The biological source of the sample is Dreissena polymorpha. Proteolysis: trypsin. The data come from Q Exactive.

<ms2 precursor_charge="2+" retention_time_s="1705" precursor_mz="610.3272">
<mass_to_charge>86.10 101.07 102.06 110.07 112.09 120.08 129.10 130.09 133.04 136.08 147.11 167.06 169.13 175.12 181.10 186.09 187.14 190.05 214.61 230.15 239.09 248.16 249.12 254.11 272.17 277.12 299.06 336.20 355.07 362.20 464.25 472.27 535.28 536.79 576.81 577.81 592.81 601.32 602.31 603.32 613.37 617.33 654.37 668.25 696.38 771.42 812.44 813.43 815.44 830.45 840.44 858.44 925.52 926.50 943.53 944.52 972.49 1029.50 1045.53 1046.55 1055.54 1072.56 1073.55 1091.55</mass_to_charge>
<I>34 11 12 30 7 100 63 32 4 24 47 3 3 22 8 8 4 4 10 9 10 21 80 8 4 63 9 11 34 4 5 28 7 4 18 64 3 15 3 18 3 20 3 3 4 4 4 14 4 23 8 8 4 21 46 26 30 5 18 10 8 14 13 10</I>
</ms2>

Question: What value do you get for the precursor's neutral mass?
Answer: By the relation M = (m/z − 1.00728) × 2, M is 1218.640 Da.

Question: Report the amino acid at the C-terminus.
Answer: Lysine (K)

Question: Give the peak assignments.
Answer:
86.10 → imm. L/I
102.06 → imm. E
112.09 → imm. R-NH3
120.08 → imm. F
129.10 → y1-H2O
130.09 → y1-NH3
147.11 → y1
230.15 → y2-H2O
248.16 → y2
249.12 → a2
277.12 → b2
362.20 → y3
472.27 → y9++
536.79 → y10++
601.32 → p-H2O++
603.32 → b5
617.33 → y6
771.42 → b7
812.44 → y8-H2O
813.43 → y8-NH3
830.45 → y8
840.44 → b8-H2O
858.44 → b8
925.52 → y9-H2O
926.50 → y9-NH3
943.53 → y9
972.49 → b9
1055.54 → b10-H2O
1072.56 → y10
1073.55 → b10

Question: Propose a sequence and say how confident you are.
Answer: FELGRPASNTK (99%)

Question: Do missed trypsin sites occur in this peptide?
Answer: Zero.

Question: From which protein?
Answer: 40S ribosomal protein S8 (DPMN_022731, A0A9D4SBX3), residues 27 to 37.

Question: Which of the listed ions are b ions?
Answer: b2, b5, b7, b8, b9 and b10.